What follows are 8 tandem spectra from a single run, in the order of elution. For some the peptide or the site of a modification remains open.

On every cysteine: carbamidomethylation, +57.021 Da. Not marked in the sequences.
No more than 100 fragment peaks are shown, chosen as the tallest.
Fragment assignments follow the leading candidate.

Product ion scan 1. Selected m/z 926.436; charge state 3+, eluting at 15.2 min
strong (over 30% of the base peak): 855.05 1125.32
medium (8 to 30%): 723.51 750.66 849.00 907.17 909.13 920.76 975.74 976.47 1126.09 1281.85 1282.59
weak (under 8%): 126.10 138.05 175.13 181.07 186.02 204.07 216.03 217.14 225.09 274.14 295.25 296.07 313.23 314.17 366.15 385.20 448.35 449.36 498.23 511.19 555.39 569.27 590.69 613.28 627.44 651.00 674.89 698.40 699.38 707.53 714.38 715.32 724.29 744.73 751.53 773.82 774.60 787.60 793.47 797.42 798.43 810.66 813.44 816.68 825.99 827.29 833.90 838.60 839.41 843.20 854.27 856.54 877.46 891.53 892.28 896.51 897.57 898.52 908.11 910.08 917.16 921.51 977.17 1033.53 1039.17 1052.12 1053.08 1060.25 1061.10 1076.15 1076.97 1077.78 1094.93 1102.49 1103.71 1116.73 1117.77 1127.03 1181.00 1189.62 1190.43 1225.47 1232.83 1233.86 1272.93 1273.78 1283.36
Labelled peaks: 175.13 (y1 +R), 627.44 (y5), 674.89 (y12(2+)), 723.51 (y13(2+) +P), 773.82 (y14(2+) +T), 838.60 (y15(2+) +E), 907.17 (y16(2+) +H), 975.74 (y17(2+) +H), 1125.32 (y20(2+) +PSD), 750.66 (y20(3+)), 1281.85 (y23(2+) +PSQ(+0.98)), 855.05 (y23(3+)), 216.03 (b2 +SQ), 1076.15 (b20(2+)), 385.20 (y3-17), 849.00 (y23-18(3+)), 920.76 (precursor-18(3+))
Ranking: {"SQPSQ(+0.98)PSDHHETPPAAPDRNPQNIR": 0.40}

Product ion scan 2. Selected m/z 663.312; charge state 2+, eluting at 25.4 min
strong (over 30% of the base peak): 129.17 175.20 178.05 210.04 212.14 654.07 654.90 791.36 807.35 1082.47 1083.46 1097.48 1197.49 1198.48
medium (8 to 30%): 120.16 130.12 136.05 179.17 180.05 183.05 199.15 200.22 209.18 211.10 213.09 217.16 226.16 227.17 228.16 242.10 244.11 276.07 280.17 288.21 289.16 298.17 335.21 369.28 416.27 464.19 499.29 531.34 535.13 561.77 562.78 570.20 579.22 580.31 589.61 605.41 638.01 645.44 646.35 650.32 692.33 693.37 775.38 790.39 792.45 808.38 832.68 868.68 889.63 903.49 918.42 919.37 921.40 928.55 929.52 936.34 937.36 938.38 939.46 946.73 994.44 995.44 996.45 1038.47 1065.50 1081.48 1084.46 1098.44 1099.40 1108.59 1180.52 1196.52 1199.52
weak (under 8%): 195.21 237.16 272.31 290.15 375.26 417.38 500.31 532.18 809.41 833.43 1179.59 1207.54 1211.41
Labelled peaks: 175.20 (y1 +R), 288.21 (y2 +L), 531.34 (y4 +NQ(+0.98)), 791.36 (y6 +Q(+0.98)M), 938.38 (y7 +F), 995.44 (y8 +G), 1082.47 (y9 +S), 1197.49 (y10 +D), 244.11 (b2 +KD), 1038.47 (b9), 921.40 (y7-17), 1179.59 (y10-18), 1180.52 (y10-17), 226.16 (b2-18), 654.07 (precursor-18(2+)), 120.16 (immonium F), 792.45 (y6 13C), 939.46 (y7 13C), 996.45 (y8 13C), 1083.46 (y9 13C), 1198.48 (y10 13C)
Ranking: {"KDSGFQ(+0.98)MNQ(+0.98)LR": 0.60, "KDSGFQMN(+0.98)Q(+0.98)LR": 0.20, "KDSGFQ(+0.98)MN(+0.98)QLR": 0.15}

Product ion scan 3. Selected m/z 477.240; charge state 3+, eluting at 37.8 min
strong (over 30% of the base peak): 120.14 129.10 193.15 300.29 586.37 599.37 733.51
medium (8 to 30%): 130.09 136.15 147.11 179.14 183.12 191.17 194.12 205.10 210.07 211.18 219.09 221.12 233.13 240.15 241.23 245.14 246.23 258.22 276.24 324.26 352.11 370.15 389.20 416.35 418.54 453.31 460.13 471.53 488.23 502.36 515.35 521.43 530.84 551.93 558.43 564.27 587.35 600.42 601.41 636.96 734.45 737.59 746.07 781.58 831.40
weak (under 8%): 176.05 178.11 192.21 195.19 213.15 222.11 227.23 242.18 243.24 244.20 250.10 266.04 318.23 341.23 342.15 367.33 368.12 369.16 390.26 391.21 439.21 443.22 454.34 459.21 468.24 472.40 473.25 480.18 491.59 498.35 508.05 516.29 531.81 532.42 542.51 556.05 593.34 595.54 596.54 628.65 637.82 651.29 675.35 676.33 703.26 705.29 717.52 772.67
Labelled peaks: 515.35 (y4), 717.52 (y6 +SN(+0.98)), 831.40 (y7 +N), 416.35 (y7(2+)), 258.22 (b2 +KE), 599.37 (b5 +KVN), 300.29 (b5(2+)), 240.15 (b2-18), 471.53 (precursor-18(3+)), 516.29 (y4 13C), 600.42 (b5 13C)
Ranking: {"KEKVNNSN(+0.98)ENPR": 0.40, "KEKVNNSNEN(+0.98)PR": 0.35, "KEKVNN(+0.98)SNENPR": 0.10, "KEKVN(+0.98)NSNENPR": 0.05}

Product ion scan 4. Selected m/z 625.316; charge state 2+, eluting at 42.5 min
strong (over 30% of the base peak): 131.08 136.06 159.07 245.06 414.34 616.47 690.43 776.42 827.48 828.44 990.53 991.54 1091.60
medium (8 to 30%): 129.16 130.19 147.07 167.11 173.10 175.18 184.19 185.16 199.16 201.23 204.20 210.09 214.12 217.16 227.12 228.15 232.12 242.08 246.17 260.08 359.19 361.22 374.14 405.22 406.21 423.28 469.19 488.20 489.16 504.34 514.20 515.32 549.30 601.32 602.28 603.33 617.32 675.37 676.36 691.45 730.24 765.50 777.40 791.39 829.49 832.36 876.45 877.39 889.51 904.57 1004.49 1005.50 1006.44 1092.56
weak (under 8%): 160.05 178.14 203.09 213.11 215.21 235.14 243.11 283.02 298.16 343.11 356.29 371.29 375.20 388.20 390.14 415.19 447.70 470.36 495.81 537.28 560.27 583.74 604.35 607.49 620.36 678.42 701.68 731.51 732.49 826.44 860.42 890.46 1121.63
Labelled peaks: 175.18 (y1 +R), 246.17 (y2 +A), 359.19 (y3 +I), 488.20 (y4 +Q(+0.98)), 601.32 (y5 +L), 730.24 (y6 +E), 827.48 (y7 +P), 414.34 (y7(2+)), 990.53 (y8 +Y), 495.81 (y8(2+)), 1121.63 (y9 +M), 260.08 (b2 +QM), 423.28 (b3 +Y), 1004.49 (b8), 242.08 (b2-18), 232.12 (a2), 405.22 (b3-18 or y7-18(2+)), 616.47 (precursor-18(2+)), 136.06 (immonium Y), 602.28 (y5 13C), 828.44 (y7 13C), 991.54 (y8 13C)
Ranking: {"QMYPELQ(+0.98)IAR": 0.98}
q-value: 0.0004

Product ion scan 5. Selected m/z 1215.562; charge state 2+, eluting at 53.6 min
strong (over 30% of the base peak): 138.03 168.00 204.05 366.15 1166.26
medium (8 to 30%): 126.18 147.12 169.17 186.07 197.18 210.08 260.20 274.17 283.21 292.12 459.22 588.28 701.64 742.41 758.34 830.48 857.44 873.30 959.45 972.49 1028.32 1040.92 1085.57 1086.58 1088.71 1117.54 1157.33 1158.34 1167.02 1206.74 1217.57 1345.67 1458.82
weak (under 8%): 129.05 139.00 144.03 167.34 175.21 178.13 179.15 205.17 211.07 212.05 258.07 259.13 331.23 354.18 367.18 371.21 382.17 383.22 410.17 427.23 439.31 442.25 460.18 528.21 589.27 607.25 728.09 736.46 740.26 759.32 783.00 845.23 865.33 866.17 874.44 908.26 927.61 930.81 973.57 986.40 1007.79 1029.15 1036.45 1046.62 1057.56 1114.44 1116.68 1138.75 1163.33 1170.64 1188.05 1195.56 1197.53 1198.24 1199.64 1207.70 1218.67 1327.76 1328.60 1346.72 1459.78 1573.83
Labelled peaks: 147.12 (y1 +K), 260.20 (y2 +I), 331.23 (y3 +A), 459.22 (y4 +Q), 588.28 (y5 +E), 701.64 (y6 +I), 830.48 (y7 +Q(+0.98)), 959.45 (y8 +E), 1088.71 (y9 +E), 1217.57 (y10 +E), 1345.67 (y11 +Q), 1458.82 (y12 +L), 1573.83 (y13 +D), 1117.54 (y20(2+)), 1166.26 (y21(2+) +P), 197.18 (b2 +VP), 382.17 (b4 +GQ), 439.31 (b5 +G), 742.41 (b8 +SSE), 857.44 (b9 +D), 972.49 (b10 +D), 1085.57 (b11 +L), 129.05 (y1-18), 442.25 (y4-17), 1199.64 (y10-18), 1327.76 (y11-18), 179.15 (b2-18), 1195.56 (b12-18), 354.18 (a4), 1206.74 (precursor-18(2+)), 589.27 (y5 13C), 973.57 (b10 13C), 1218.67 (y10 13C), 1346.72 (y11 13C), 1459.78 (y12 13C)
Ranking: {"VPGQGSSEDDLQEEEQ(+0.98)IEQAIK": 0.95}
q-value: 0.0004

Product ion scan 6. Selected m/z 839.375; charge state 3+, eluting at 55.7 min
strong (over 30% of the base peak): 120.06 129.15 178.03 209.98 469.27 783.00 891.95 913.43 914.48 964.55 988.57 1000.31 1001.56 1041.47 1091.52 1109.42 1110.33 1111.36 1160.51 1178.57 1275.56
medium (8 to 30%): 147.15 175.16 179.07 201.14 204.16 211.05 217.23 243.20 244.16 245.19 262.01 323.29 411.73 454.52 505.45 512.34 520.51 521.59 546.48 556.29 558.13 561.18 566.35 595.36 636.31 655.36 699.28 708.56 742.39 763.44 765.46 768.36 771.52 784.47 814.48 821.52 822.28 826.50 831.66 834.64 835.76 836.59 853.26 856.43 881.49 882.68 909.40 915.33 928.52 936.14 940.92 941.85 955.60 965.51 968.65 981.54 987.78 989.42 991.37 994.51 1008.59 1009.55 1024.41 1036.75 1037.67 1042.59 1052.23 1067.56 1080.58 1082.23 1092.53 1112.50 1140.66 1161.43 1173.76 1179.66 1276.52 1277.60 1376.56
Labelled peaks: 175.16 (y1 +R), 595.36 (y4 +CLF), 742.39 (y5 +F), 856.43 (y6 +N), 913.43 (y7 +G), 1000.31 (y8 +S), 1160.51 (y9 +C), 1275.56 (y10 +D), 1376.56 (y11 +T), 940.92 (y16(2+)), 636.31 (b5), 909.40 (b8-18), 1024.41 (b9-17), 1041.47 (b9 or b18(2+)), 120.06 (immonium F), 1161.43 (y9 13C), 1276.52 (y10 13C)
Ranking: {"QQ(+0.98)QHLFGSNVTDCSGNFCLFR": 0.40, "QQQ(+0.98)HLFGSNVTDCSGNFCLFR": 0.35, "Q(+0.98)QQHLFGSNVTDCSGNFCLFR": 0.20}

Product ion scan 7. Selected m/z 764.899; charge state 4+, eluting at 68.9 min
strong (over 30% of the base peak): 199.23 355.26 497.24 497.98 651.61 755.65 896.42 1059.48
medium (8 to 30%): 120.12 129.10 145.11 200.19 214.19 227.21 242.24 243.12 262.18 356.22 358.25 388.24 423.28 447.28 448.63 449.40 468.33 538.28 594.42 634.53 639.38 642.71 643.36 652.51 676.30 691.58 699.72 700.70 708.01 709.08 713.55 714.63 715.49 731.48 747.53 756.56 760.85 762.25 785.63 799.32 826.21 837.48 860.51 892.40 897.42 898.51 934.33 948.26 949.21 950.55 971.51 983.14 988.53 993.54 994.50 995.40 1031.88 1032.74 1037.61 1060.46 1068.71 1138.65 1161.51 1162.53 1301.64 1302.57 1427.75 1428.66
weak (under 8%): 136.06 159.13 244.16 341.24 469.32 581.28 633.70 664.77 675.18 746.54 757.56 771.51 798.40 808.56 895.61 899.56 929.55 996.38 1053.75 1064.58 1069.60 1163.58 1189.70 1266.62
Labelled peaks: 423.28 (y3 +FTR), 538.28 (y4 +D), 639.38 (y5 +T), 799.32 (y6 +C), 896.42 (y7 +P), 993.54 (y8 +P), 497.24 (y8(2+)), 1064.58 (y9 +A), 1161.51 (y10 +P), 581.28 (y10(2+)), 1189.70 (y20(2+)), 227.21 (b2 +LL), 355.26 (b3 +Q), 468.33 (b4 +L), 948.26 (b16(2+)), 664.77 (b17(3+) +P), 199.23 (a2), 120.12 (immonium F), 136.06 (immonium Y), 356.22 (b3 13C), 897.42 (y7 13C), 994.50 (y8 13C), 1162.53 (y10 13C)
Ranking: {"LLQLPLGFLYVHHTYVPAPPCTDFTR picked at isotope +1": 0.70, "LLQ(+0.98)LPLGFLYVHHTYVPAPPCTDFTR": 0.15}

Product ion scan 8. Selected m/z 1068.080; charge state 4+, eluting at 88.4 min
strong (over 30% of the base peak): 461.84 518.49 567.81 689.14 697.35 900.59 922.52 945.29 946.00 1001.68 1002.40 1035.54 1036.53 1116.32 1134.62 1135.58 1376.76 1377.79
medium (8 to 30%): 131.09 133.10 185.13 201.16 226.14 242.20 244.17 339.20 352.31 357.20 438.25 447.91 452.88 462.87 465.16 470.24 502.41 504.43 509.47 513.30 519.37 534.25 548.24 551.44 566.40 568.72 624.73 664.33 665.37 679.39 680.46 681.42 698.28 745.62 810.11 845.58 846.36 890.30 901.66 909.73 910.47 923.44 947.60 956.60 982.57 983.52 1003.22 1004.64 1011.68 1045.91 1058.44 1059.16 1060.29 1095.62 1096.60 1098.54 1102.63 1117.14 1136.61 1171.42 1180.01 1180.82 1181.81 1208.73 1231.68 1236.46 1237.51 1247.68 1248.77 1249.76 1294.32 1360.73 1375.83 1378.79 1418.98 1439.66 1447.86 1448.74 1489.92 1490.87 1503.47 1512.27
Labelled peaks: 502.41 (y4), 982.57 (y8), 1095.62 (y9 +L), 1208.73 (y10 +I), 1376.76 (y12 +PA), 689.14 (y12(2+)), 1489.92 (y13 +L), 745.62 (y13(2+)), 810.11 (y14(2+) +E), 909.73 (y16(2+) +QA), 945.29 (y17(2+) +A), 1001.68 (y18(2+) +L), 1058.44 (y19(2+) +L), 1236.46 (y22(2+) +LQD), 1418.98 (y25(2+) +SYD), 352.31 (b3 +TIH), 566.40 (b5 +LT), 697.35 (b6 +M), 922.52 (b8 +PQ), 461.84 (b8(2+)), 1035.54 (b9 +L), 518.49 (b9(2+)), 1134.62 (b10 +V), 567.81 (b10(2+)), 1247.68 (b11 +L), 679.39 (b6-18), 548.24 (b5-18 or y9(2+)), 845.58 (y7 or y15(2+)), 698.28 (b6 13C), 923.44 (b8 13C), 983.52 (y8 13C), 1036.53 (b9 13C), 1248.77 (b11 13C), 1377.79 (y12 13C), 1490.87 (y13 13C)
Ranking: {"TIHLTMPQLVLQGSYDLQDLLAQAELPAILHTELNLQK picked at isotope +1": 0.35, "TIHLTMPQLVLQGSYDLQDLLAQ(+0.98)AELPAILHTELNLQK": 0.15, "TIHLTMPQLVLQGSYDLQ(+0.98)DLLAQAELPAILHTELNLQK": 0.15, "TIHLTMPQLVLQGSYDLQDLLAQAELPAILHTELNLQ(+0.98)K": 0.10}

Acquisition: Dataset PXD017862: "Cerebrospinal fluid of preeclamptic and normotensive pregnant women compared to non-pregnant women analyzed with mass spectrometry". The biological source of the sample is Homo sapiens. Recorded for this sample: material: cerebrospinal fluid. The proteins had been digested by trypsin. Instrument: Orbitrap Fusion Lumos (fragmentation by HCD). Fragment tolerance: 0.5 m/z.